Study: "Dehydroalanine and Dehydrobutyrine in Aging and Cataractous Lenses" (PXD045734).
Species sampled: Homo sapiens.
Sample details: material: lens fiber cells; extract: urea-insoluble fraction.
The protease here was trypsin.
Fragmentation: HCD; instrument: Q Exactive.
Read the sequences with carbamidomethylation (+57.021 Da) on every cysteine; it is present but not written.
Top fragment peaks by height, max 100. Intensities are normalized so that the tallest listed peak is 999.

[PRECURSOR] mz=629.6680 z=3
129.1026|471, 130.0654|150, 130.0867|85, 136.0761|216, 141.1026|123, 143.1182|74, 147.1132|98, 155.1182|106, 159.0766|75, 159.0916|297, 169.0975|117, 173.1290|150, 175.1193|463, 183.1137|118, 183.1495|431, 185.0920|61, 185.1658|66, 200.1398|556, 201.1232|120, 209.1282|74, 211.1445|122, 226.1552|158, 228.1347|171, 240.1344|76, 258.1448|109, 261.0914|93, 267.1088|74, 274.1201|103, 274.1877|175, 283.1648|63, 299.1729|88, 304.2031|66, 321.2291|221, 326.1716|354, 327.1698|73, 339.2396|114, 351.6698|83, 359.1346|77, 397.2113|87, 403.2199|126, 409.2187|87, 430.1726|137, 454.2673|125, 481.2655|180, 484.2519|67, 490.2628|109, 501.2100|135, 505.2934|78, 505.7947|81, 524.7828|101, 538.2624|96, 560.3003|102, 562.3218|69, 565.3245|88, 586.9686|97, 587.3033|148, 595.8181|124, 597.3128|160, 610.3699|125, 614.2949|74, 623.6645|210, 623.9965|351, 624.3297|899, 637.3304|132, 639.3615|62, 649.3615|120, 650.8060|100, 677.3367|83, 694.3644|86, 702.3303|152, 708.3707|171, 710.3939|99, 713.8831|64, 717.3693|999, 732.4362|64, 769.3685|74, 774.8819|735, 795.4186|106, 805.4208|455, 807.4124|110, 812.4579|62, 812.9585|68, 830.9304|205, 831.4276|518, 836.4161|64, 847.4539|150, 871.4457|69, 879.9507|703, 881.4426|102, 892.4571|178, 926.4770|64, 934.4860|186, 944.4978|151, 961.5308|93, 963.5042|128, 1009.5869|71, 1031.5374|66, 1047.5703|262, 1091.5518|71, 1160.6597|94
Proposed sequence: KPIDWGAASPAVQ(deam)SFRR - confident
Formula: C85H131N25O24; Precursor neutral mass: 1885.982 Da
Explained peaks: 141.1026 (int PA-CO), 159.0766 (int AS), 159.0916 (imm W), 169.0975 (int PA), 175.1193 (y1), 183.1495 (int PI-CO), 185.0920 (int SP), 209.1282 (b2-NH3), 211.1445 (int PI), 226.1552 (b2), 283.1648 (y4(2+)), 321.2291 (b3-H2O), 326.1716 (int PID), 327.1698 (int AASP), 339.2396 (b3), 359.1346 (int DWG), 397.2113 (int PAVQ(deam)), 430.1726 (int DWGA), 454.2673 (b4), 481.2655 (y8(2+)), 524.7828 (y9(2+)), 560.3003 (y10(2+)), 565.3245 (y4), 586.9686 (y16(3+)), 587.3033 (y11-NH3(2+)), 595.8181 (y11(2+)), 623.6645 (parent-H2O(3+)), 623.9965 (parent-NH3(3+)), 624.3297 (y12(2+)), 677.3367 (y5-NH3), 694.3644 (y5), 708.3707 (y13-H2O(2+)), 717.3693 (y13(2+)), 774.8819 (y14(2+)), 831.4276 (y15(2+)), 871.4457 (y16-NH3(2+)), 879.9507 (y16(2+)), 926.4770 (b9), 944.4978 (y8-NH3), 961.5308 (y8), 1031.5374 (y9-NH3)